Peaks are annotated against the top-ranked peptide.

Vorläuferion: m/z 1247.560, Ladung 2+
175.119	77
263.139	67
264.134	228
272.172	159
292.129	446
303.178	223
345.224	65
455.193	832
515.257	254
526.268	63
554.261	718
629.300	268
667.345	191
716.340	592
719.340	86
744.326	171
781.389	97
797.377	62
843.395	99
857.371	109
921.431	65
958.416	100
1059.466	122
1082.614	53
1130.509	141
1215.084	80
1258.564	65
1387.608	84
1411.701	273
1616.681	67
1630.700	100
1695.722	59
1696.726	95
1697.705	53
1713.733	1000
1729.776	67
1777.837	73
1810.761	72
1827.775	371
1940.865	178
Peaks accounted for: y1 +R = 175.119, y2 +Q = 303.178, y4 +PD = 515.257, y5 +N = 629.300, y6 +D = 744.326, y7 +V = 843.395, y8 +D = 958.416, y9 +T = 1059.466, y10 +A = 1130.509, y11 +Q = 1258.564, y12 +E = 1387.608, y14 +ND = 1616.681, y15 +P = 1713.733, y15++ = 857.371, y16 +N = 1827.775, y17 +L = 1940.865, b2 +(+57.02)-AY = 292.129, b3 +Y = 455.193, b4 +V = 554.261, b5 +L = 667.345, b6 +N = 781.389, y15-H2O = 1695.722, y16-NH3 = 1810.761, a2 = 264.134, a4 = 526.268, internal-YV = 263.139, y15-H2O M+1 = 1696.726
Best hit: (+57.02)-AYYVLNPNDEQATDVDNPDQR [75%]; another sequence or form [25%]

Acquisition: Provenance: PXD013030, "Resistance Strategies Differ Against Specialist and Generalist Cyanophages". Sample details: organism: Synechococcus; treatment: cyanophage infection. The protease used was trypsin. MS2 spectra: HCD, acquired on Q Exactive.